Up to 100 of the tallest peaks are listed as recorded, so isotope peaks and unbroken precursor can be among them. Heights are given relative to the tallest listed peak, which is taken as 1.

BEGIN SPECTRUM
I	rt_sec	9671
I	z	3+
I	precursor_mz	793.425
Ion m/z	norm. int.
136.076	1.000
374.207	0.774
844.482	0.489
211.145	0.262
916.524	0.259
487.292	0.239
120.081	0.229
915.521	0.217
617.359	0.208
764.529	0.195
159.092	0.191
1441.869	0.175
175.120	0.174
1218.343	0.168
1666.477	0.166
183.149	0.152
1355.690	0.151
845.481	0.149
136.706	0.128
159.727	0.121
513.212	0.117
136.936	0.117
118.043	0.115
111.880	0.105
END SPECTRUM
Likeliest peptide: (+26)-LAYLLQQTDEYVANLTELVR
Reliability: 40%
Next best: anything else - 60%
Neutral mass: 2377.253 Da
Explained peaks: 136.076 -> imm Y; 175.120 -> y1+; 183.149 -> a2+; 211.145 -> b2+; 374.207 -> b3+; 487.292 -> b4+; 617.359 -> y5+; 844.482 -> y7+; 845.481 -> y7+ M+1; 915.521 -> y8+

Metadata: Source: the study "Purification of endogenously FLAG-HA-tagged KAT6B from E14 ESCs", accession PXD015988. In terms of species, the sample is from Mus musculus. Nuclear extract, anti-FLAG bead pull-down, 3xFLAG peptide elution, SDS-PAGE, in-gel trypsin digestion, StageTip cleanup; nanoLC on 50 cm EASY-Spray column, Orbitrap Fusion Lumos DDA with HCD and ion trap MS2. Cleaved with trypsin. Precursors were fragmented using HCD; instrument: Orbitrap Fusion Lumos.